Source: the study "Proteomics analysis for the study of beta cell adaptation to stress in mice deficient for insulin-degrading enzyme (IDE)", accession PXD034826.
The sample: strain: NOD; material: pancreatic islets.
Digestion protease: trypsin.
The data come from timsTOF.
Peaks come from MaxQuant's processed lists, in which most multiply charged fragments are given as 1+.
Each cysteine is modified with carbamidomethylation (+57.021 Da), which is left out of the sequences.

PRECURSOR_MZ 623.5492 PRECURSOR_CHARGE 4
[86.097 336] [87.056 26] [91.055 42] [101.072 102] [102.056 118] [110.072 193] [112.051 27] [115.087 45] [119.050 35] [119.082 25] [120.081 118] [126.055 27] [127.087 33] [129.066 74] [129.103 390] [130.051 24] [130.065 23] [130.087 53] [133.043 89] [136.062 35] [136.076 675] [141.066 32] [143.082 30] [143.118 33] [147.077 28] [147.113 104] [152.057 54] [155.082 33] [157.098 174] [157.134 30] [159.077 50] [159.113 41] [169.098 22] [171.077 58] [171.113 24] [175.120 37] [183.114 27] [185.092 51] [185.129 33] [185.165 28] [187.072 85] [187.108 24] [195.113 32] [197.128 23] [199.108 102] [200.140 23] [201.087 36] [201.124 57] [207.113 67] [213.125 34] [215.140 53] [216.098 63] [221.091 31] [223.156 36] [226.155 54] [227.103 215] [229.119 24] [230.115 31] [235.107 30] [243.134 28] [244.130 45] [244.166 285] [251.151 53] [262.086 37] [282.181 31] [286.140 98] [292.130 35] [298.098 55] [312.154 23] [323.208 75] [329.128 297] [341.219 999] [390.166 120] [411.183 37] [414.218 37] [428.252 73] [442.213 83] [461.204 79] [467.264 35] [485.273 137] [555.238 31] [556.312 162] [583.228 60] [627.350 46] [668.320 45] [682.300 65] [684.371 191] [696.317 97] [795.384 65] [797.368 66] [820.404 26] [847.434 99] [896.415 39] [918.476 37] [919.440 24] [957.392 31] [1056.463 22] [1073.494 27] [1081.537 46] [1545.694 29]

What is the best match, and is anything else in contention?
* VGEVCHITCKPEYAYGAAGSPPK, very strong, 99%

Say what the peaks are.
y3 = 341.22; immonium Y = 136.08; a2 = 129.10; immonium L/I = 86.10; y2 = 244.17; internal-PE = 227.10; immonium H = 110.07; y8 = 684.37; b2 = 157.10; y6 = 556.31; y5 = 485.27; internal-PEY = 390.17; immonium E = 102.06; y1 = 147.11; internal-PE-CO = 199.11; internal-GA-CO = 101.07; y9 = 847.43; b3 = 286.14; immonium C(cam) = 133.04; internal-GE = 187.07; internal-PEYA = 461.20; y3-H2O = 323.21; internal-GA = 129.07; y4 = 428.25; internal-YA-CO = 207.11; b6 = 682.30; b7 = 795.38; internal-AGS = 216.10; internal-EV-CO = 201.12; internal-CH = 298.10; y2-H2O = 226.16; internal-IT = 215.14; y1-NH3 = 130.09; internal-HI = 251.15; internal-SP = 185.09; internal-GE-CO = 159.08; y11 = 1081.54; y7 = 627.35; internal-AA-CO = 115.09; internal-TC = 262.09; internal-CHI = 411.18; y10 = 918.48; internal-HI-CO = 223.16; internal-AYG = 292.13; y5-H2O = 467.26; internal-PP = 195.11; internal-YG = 221.09; internal-AA = 143.08; internal-YA = 235.11; internal-EV = 229.12; y3 2+ = 171.11; internal-IT-H2O = 197.13; b9 = 1056.46

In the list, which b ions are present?
b2, b3, b6, b7 and b9.

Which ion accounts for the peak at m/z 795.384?
Ion: b7. m/z: 795.384. Corresponds to the first 7 residues (VGEVCHI), charge 1+.

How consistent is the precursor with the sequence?
The error is +0.2 ppm, given a calculated m/z of 623.5491.